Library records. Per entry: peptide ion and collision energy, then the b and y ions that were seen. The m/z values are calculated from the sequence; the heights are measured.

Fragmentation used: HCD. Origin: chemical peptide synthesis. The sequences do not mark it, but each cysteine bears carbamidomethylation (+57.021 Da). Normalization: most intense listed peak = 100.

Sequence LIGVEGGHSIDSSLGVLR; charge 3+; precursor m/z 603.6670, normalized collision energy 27
175.1190	2	y1
227.1754	17	b2
284.1969	4	b3
288.2030	1	y2
383.2653	1	b4
444.2929	4	y4
557.3770	1	y5
592.3251	1	y11++
620.8359	1	y12++
649.3466	6	y13++
713.8679	15	y14++
731.4410	4	y7
763.4021	6	y15++
763.4097	6	b8
791.9128	100	y16++
846.4680	4	y8
848.4548	9	y17++
959.5520	2	y9
1046.5841	3	y10

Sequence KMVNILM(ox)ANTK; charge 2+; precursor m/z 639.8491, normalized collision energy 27
147.1128	33	y1
248.1605	25	y2
260.1427	29	b2
359.2112	39	b3
362.2034	15	y3
423.7324	5	b7++
433.2405	23	y4
459.2510	2	b8++
473.2541	6	b4
566.7963	13	b10++
580.2759	35	y5
586.3381	32	b5
693.3600	75	y6
699.4222	18	b6
806.4440	28	y7
846.4576	11	b7
917.4947	12	b8
920.4870	72	y8
1019.5554	100	y9
1031.5376	20	b9
1132.5853	16	b10
1150.5958	67	y10

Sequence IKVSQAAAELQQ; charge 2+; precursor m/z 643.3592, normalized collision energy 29
147.0764	100	y1
242.1863	10	b2
275.1350	35	y2
341.2547	5	b3
349.7134	1	b7++
388.2191	13	y3
449.7533	14	b9++
506.2953	6	b10++
517.2617	4	y4
556.3453	7	b5
570.3246	5	b11++
588.2988	5	y5
627.3824	11	b6
659.3359	2	y6
698.4196	17	b7
730.3730	2	y7
769.4567	18	b8
858.4316	1	y8
898.4993	50	b9
945.4636	1	y9
1011.5833	33	b10
1044.5320	1	y10
1139.6418	27	b11
1172.6270	1	y11

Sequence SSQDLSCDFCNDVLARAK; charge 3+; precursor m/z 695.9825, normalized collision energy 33
147.1128	17	y1
175.0713	20	b2
218.1499	7	y2
303.1299	4	b3
329.2239	5	y6++
374.2510	16	y3
386.7374	3	y7++
418.1569	22	b4
443.7589	3	y8++
445.2881	40	y4
523.7742	11	y9++
531.2409	6	b5
558.3722	60	y5
597.3084	21	y10++
618.2729	4	b6
654.8219	21	y11++
657.4406	47	y6
734.8372	50	y12++
772.4676	22	y7
778.3532	100	y13++
834.8953	36	y14++
886.5105	41	y8
892.4088	48	y15++
956.4380	9	y16++
1046.5411	48	y9
1193.6095	27	y10
1308.6365	27	y11
1468.6671	11	y12
1555.6992	7	y13

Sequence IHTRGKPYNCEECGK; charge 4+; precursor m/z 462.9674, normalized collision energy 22
147.1128	1	y1
204.1343	3	y2
251.1503	9	b2
318.5154	1	b8+++
347.2114	1	b6++
356.5297	7	b9+++
364.1649	8	y3
391.6440	11	y6++
409.8732	10	b10+++
452.8874	21	b11+++
477.2694	8	b8++
493.2075	29	y4
495.9016	7	b12+++
533.5732	49	y13+++
549.2452	2	b13+++
568.2523	3	b14+++
578.7235	1	y9++
579.2595	100	y14+++
614.3062	4	b10++
622.2501	19	y5
678.8275	2	b11++
743.3488	3	b12++
782.2808	11	y6
896.3237	1	y7

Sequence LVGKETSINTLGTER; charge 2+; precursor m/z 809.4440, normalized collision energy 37
175.1190	27	y1
213.1598	17	b2
270.1812	5	b3
304.1616	5	y2
398.2762	3	b4
405.2092	5	y3
462.2307	24	y4
527.3188	13	b5
575.3148	18	y5
628.3665	3	b6
674.8570	6	y12++
676.3624	16	y6
703.3677	5	y13++
752.9019	3	y14++
790.4053	53	y7
903.4894	32	y8
990.5214	59	y9
1091.5691	95	y10
1220.6117	100	y11
1348.7067	6	y12
1405.7281	50	y13

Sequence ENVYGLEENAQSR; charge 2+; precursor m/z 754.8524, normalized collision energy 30
175.1190	5	y1
244.0928	100	b2
262.1510	10	y2
343.1612	47	b3
390.2096	8	y3
473.7331	1	y8++
502.2438	1	y9++
506.2245	2	b4
563.2460	3	b5
575.2896	19	y5
583.7755	5	y10++
633.3097	1	y11++
676.3301	2	b6
704.3322	25	y6
805.3727	1	b7
833.3748	44	y7
946.4589	15	y8
1003.4803	75	y9
1119.4952	1	b10
1166.5437	54	y10
1265.6121	7	y11

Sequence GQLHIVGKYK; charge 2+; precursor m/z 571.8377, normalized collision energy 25
147.1128	100	y1
186.0873	45	b2
310.1761	37	y2
422.7556	48	y7++
436.2303	47	b4
479.2976	41	y8++
495.2926	29	y4
498.7849	13	b9++
549.3143	49	b5
594.3610	42	y5
648.3828	20	b6
707.4450	31	y6
833.4992	24	b8
844.5040	37	y7
957.5880	19	y8
996.5625	15	b9

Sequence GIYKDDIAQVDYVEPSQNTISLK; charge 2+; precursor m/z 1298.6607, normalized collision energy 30
147.1128	7	y1
171.1128	2	b2
260.1969	5	y2
334.1761	6	b3
347.2289	31	y3
460.3130	12	y4
462.2711	3	b4
561.3607	11	y5
577.2980	20	b5
675.4036	14	y6
692.3250	37	b6
803.4622	5	y7
805.4091	37	b7
876.4462	20	b8
890.4942	6	y8
987.5469	100	y9
1004.5048	19	b9
1103.5731	23	b10
1116.5895	37	y10
1132.0763	4	y20++
1213.6079	3	y21++
1215.6580	16	y11
1218.6001	16	b11
1378.7213	22	y12
1381.6635	8	b12
1480.7318	12	b13
1493.7482	28	y13
1592.8167	18	y14
1609.7744	18	b14
1720.8752	7	y15
1791.9124	14	y16
1793.8593	3	b16
1904.9963	2	y17

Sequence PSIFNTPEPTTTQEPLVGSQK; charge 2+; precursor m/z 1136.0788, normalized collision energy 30
147.1128	5	y1
185.0921	23	b2
275.1714	8	y2
298.1761	37	b3
362.2034	8	y3
419.2249	66	y4
445.2445	18	b4
518.2933	25	y5
559.2875	26	b5
631.3774	5	y6
660.3351	33	b6
693.3672	11	y13++
728.4301	100	y7
806.4149	10	y15++
856.9387	6	y16++
857.4727	23	y8
886.4305	16	b8
985.5313	9	y9
1084.5310	4	b10
1086.5790	9	y10
1187.6266	11	y11
1385.7271	60	y13
1543.7275	8	b14
1611.8224	98	y15
1712.8701	11	y16
1826.9131	7	y17

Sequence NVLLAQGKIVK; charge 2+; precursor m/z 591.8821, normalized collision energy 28
147.1128	14	y1
214.1186	83	b2
246.1812	11	y2
327.2027	73	b3
359.2653	6	y3
372.2423	3	y7++
412.7531	1	b8++
428.7844	6	y8++
440.2867	15	b4
485.3264	62	y9++
487.3603	3	y4
511.3239	6	b5
534.8606	9	y10++
544.3817	15	y5
639.3824	2	b6
672.4403	23	y6
743.4774	91	y7
824.4988	5	b8
856.5615	91	y8
937.5829	13	b9
969.6455	100	y9
1036.6514	11	b10

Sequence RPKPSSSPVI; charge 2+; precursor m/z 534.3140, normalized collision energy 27
132.1019	5	y1
231.1703	1	y2
254.1611	10	b2
328.2231	21	y3
370.7061	5	b7++
382.2561	5	b3
415.2551	2	y4
419.2325	49	b8++
468.7667	100	b9++
479.3089	1	b4
566.3409	1	b5
653.3729	4	b6
686.3719	3	y7
740.4050	32	b7
814.4669	3	y8
837.4577	1	b8
911.5197	1	y9
936.5261	12	b9

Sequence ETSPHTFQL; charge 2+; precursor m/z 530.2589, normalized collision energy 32
132.1019	100	y1
231.0975	23	b2
260.1605	14	y2
552.2413	23	b5
645.3355	36	y5
653.2889	14	b6
742.3882	32	y6
800.3574	46	b7
829.4203	34	y7
928.4159	24	b8
930.4680	7	y8

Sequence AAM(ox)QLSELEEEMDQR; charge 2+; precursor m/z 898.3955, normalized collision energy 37
143.0815	6	b2
175.1190	24	y1
290.1169	19	b3
303.1775	100	y2
418.1755	11	b4
531.2595	5	b5
549.2449	12	y4
678.2875	15	y5
807.3301	20	y6
936.3727	25	y7
989.4608	1	b9
1049.4568	27	y8
1178.4994	17	y9
1265.5314	56	y10
1378.6155	16	y11
1506.6741	4	y12